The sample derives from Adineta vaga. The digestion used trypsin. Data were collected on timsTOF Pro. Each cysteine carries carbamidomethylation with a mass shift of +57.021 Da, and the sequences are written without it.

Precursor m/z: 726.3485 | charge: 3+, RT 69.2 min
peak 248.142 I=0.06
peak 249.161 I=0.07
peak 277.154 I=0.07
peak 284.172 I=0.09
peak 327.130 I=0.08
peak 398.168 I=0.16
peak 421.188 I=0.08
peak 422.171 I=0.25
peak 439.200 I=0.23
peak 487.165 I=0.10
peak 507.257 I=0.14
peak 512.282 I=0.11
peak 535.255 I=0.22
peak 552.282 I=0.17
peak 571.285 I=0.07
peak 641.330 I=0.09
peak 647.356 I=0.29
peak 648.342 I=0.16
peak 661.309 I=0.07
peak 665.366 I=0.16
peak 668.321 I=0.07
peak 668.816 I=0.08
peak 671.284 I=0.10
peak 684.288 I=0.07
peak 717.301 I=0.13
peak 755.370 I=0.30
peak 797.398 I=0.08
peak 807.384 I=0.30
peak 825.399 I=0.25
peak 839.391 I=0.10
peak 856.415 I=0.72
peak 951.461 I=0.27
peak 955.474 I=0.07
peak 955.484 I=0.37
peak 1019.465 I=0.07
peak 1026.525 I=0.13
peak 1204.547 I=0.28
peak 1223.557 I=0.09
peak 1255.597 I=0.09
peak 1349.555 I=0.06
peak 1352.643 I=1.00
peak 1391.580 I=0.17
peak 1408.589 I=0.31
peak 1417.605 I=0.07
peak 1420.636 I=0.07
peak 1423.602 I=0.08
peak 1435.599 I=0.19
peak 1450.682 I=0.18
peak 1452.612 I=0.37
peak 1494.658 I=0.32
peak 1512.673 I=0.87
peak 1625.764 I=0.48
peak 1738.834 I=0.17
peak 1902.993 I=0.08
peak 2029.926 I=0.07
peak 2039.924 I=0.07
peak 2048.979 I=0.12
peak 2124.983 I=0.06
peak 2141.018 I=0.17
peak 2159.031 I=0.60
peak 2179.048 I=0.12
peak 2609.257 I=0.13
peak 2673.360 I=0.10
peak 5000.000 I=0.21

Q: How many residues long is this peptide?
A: 18 residues long.

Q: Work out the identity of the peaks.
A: y_2 +HK at 284.172; y_4 +ID at 512.282; y_5 +E at 641.330; y_6 +N at 755.370; y_7 +T at 856.415; y_8 +V at 955.484; y_9 +A at 1026.525; y_11 +DN at 1255.597; y_12 +P at 1352.643; y_13 +C at 1512.673; y_14 +L at 1625.764; y_15 +I at 1738.834; y_16^2+ +Y at 951.461; y_17 +F at 2048.979; b_3 +QFY at 439.200; b_4 +I at 552.282; b_5 +L at 665.366; b_6 +C at 825.399; y_7-17 at 839.391; y_12-17^2+ at 668.321; y_13-18 at 1494.658; b_3-18 at 421.188; b_3-17 at 422.171; b_4-17 at 535.255; b_5-18 at 647.356; b_5-17 at 648.342; b_6-18 at 807.384; b_8-18 at 1019.465; b_10-18 at 1204.547; a_2 at 248.142; a_6 at 797.398; internal YI-28 at 249.161; internal YI at 277.154; internal PDN at 327.130; internal PDNA at 398.168; internal CPDN at 487.165

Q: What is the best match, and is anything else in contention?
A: QFYILCPDNAVTNEIDHK
ID confidence: 99%

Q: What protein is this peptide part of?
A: Uncharacterized protein (JYZ213_LOCUS8862, A0A813XBK5, Adineta steineri), residues 204 to 221; it is shared, with other genes numbering 2.

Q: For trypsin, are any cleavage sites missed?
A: Missed sites: 0.